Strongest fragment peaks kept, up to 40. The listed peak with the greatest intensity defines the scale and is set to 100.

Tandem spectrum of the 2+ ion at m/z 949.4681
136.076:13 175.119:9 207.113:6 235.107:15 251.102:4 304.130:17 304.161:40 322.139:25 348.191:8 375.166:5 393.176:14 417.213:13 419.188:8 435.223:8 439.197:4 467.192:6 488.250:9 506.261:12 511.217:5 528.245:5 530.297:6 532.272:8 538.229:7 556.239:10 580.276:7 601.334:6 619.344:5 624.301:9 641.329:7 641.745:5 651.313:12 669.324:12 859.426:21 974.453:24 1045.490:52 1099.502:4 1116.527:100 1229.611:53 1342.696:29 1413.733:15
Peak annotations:
- 175.119: y1
- 304.161: y2
- 419.188: y3
- 532.272: y4
- 859.426: y7
- 974.453: y8
- 1045.490: y9
- 1116.527: y10
- 1229.611: y11
- 1342.696: y12
- 1413.733: y13
- 235.107: b2
- 322.139: b3
- 556.239: b5
- 669.324: b6
- 1099.502: y10-17
- 304.130: b3-18
- 467.192: b4-18
- 538.229: b5-18
- 651.313: b6-18
- 207.113: a2
- 528.245: a5
- 641.329: a6
- 251.102: internal SY
- 348.191: internal YAL
- 393.176: internal ASYA
- 435.223: internal SYAL
- 136.076: immonium Y
Likeliest peptide: YASYALIAADNNVLDER, 99%
Formula: C83H128N22O29 | Calculated monoisotopic mass: 1896.9218 Da | Error: -0.1 ppm | Intensity explained: 86% | Backbone bonds with an ion: 13 of 16 | Species: Synechocystis sp. | Observed mass: 1896.922 Da

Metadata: The sample material stems from Synechocystis sp. PCC 6803 substr. GT-I. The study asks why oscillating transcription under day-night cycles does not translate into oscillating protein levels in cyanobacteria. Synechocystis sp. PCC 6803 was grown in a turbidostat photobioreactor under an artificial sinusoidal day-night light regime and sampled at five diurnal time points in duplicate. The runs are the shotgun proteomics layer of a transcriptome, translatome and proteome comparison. Experimental condition: strain: PCC 6803 substrain GT-I; material: cells; medium: BG-11; setting: turbidostat photobioreactor, artificial day-night light regime, 7% CO2. The digesting enzyme was trypsin. Instrument used: Q Exactive HF. Fragmentation used: HCD.